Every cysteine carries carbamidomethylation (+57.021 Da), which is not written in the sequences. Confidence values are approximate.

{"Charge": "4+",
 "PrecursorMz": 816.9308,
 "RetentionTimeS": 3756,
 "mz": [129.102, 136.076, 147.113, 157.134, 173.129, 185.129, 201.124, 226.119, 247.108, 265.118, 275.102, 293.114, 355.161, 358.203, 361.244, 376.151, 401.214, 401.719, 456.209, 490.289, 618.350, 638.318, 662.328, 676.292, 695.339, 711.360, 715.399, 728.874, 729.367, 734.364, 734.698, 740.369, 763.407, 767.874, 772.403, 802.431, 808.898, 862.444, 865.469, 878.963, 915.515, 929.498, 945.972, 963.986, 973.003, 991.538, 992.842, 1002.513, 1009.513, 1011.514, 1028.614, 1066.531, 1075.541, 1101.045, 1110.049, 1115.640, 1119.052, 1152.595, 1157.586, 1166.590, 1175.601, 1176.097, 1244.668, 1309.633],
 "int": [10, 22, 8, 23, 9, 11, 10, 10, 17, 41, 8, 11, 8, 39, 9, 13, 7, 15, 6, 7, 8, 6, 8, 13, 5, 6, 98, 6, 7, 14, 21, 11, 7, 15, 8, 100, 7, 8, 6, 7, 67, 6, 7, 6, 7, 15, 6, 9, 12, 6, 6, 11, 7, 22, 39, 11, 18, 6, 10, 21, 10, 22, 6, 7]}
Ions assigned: y(1)+ 147.113; y(3)+ 361.244; y(4)+ 490.289; y(5)+ 618.350; y(6)+ 715.399; y(6)++ 358.203; y(7)+ 802.431; y(7)++ 401.719; y(8)+ 915.515; y(9)+ 1028.614; y(10)+ 1115.640; y(11)+ 1244.668; y(26)+++ 991.538; b(2)+ 293.114; b(18)++ 1075.541; b(19)++ 1119.052; b(20)++ 1175.601; b(26)+++ 1002.513; y(1)-H2O+ 129.102; b(2)-H2O+ 275.102; b(3)-H2O+ 376.151; b(6)-H2O+ 676.292; b(16)-NH3++ 945.972; b(18)-H2O++ 1066.531; b(19)-H2O++ 1110.049; b(20)-H2O++ 1166.590; a(2)+ 265.118; int. AL-CO 157.134; int. SI-CO 173.129; int. AL 185.129; int. SI 201.124; int. PQ 226.119; int. PQE 355.161; int. PQET 456.209; imm Y 136.076; b(20)++ isotope 1176.097
Rank 1: EYTSNVFLQGKRFHEALESILSPQETLK [high, 90%]
Mods: none; Error: +3.5 ppm; Bonds covered: 12 of 27; Protein's organism: Homo sapiens

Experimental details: Sample species: Homo sapiens. Digest: trypsin. Fragmentation | HCD.